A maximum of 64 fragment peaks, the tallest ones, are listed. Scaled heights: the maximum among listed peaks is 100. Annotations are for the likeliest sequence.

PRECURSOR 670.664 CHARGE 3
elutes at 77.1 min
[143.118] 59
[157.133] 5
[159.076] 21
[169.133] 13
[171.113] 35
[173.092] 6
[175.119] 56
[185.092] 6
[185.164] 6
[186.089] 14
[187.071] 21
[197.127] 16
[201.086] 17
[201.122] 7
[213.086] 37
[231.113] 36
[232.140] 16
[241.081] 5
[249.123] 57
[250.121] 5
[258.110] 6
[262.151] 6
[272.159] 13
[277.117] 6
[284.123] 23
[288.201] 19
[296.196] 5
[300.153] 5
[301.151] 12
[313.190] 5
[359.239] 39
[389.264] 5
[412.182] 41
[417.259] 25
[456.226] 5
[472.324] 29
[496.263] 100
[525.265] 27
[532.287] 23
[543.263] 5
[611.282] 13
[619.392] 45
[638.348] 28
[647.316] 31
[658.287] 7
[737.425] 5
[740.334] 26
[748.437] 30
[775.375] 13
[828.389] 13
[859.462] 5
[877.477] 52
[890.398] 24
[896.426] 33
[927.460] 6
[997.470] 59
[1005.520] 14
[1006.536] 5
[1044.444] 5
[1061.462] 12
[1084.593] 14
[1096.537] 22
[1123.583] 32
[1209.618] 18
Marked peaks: {"y1": 175.119, "y2": 262.151, "y4": 496.263, "y5": 611.282, "y6": 740.334, "y8": 896.426, "y9": 997.470, "y10": 1096.537, "y11": 1209.618, "b2": 277.117, "a2": 249.123, "internal PDA": 284.123, "internal PDAQ": 412.182, "internal PDAQI": 525.265, "internal PDAQIL": 638.348}
Possible identities:
  EFPDAQILVTGVEDPHSR	90%
Chemical formula: C88H136N24O30
Monoisotopic mass: 2008.9854 Da
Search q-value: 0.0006
Measured neutral mass: 2008.970 Da
Likely co-fragmented peptide: RFIDDQDNGAEEFLALR, charge 3, m/z 670.33; its peaks: y2 288.201, y3 359.239, b3 417.259, y4 472.324, b4 532.287, y5 619.392, b5 647.316, y6 748.437, b6 775.375, y7 877.477, b7 890.398, b9 1061.462

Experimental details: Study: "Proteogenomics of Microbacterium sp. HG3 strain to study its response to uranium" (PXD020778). Origin (species): Microbacterium sp. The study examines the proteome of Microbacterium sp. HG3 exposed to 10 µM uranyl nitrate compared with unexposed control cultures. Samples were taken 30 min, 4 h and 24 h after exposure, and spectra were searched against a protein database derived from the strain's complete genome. Conditions of this sample: strain: HG3. Digestion of the proteins employed trypsin. The data come from Q Exactive HF.